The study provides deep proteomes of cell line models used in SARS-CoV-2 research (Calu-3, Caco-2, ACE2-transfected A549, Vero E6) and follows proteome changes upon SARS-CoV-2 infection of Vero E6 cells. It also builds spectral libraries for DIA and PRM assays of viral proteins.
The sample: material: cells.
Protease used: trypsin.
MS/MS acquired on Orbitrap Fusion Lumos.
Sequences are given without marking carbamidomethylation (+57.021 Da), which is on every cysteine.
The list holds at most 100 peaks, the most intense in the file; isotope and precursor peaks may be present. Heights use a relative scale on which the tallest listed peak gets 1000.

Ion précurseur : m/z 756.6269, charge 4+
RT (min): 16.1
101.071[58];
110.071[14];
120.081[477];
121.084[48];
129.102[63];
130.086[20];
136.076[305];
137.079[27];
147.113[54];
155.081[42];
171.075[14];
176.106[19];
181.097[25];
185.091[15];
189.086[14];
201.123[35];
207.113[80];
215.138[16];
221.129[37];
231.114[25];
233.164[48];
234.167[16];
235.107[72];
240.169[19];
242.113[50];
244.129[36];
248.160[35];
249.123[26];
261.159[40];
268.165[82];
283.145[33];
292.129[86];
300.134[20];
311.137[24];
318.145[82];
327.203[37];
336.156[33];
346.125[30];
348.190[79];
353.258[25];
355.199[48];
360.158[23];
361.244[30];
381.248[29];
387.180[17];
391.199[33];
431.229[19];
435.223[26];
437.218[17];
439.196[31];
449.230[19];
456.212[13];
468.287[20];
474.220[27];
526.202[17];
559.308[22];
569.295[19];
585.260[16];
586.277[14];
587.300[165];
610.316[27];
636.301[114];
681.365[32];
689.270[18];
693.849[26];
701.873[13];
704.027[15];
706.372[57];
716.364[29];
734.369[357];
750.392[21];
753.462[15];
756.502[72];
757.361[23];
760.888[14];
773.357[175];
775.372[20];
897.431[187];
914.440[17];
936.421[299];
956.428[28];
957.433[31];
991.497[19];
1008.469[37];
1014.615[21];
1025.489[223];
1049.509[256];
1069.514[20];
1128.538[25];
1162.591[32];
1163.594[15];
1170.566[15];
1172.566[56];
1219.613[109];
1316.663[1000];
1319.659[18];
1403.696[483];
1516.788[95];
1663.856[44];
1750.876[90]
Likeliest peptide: KDTEIFYQFTSFLSPGIIYHCDLTK, confident
Modified residues: only the fixed ones; Monoisotopic mass: 3022.4786 Da; Error: -0.1 ppm; Share of listed intensity explained: 90%; Cleavages seen: 21 of 24; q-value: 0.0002; Observed mass: 3022.478 Da; Order not fixed by the main ion series: K1-D2, T3-E4, C21-D22
Assignments: 101.07 -> imm Q; 110.07 -> imm H; 120.08 -> imm F; 121.08 -> imm F isotope; 129.10 -> y1-18; 130.09 -> y1-17; 136.08 -> imm Y; 137.08 -> imm Y isotope; 147.11 -> y1; 155.08 -> internal PG; 171.08 -> internal TS-18; 185.09 -> internal SP; 189.09 -> internal TS; 201.12 -> internal LS; 207.11 -> internal SF-28; 215.14 -> internal LT; 221.13 -> internal FT-28; 231.11 -> internal FT-18; 233.16 -> internal IF-28; 234.17 -> internal IF-28 isotope; 235.11 -> internal SF; 242.11 -> internal SPG; 244.13 -> b2; 248.16 -> y2; 249.12 -> internal FT; 261.16 -> internal IF; 268.17 -> internal PGI; 283.15 -> internal FY-28; 292.13 -> internal YQ; 311.14 -> internal FY; 318.15 -> internal FTS-18; 336.16 -> internal FTS; 346.13 -> internal DTE; 348.19 -> internal SFL; 355.20 -> internal LSPG; 361.24 -> y3; 381.25 -> internal PGII; 387.18 -> y6^2; 435.22 -> internal SFLS; 439.20 -> internal FYQ; 456.21 -> b4-18; 474.22 -> b4; 559.31 -> a5; 569.30 -> b5-18; 587.30 -> b5; 610.32 -> y10^2; 636.30 -> y5; 693.85 -> y12-17^2; 706.37 -> a6; 716.36 -> b6-18; 734.37 -> b6; 750.39 -> y13-17^2; 773.36 -> y6; 897.43 -> b7; 936.42 -> y7; 991.50 -> y17-17^2; 1008.47 -> b8-17; 1025.49 -> b8; 1049.51 -> y8; 1162.59 -> y9; 1163.59 -> y9 isotope; 1172.57 -> b9; 1219.61 -> y10; 1316.66 -> y11; 1403.70 -> y12; 1516.79 -> y13; 1663.86 -> y14; 1750.88 -> y15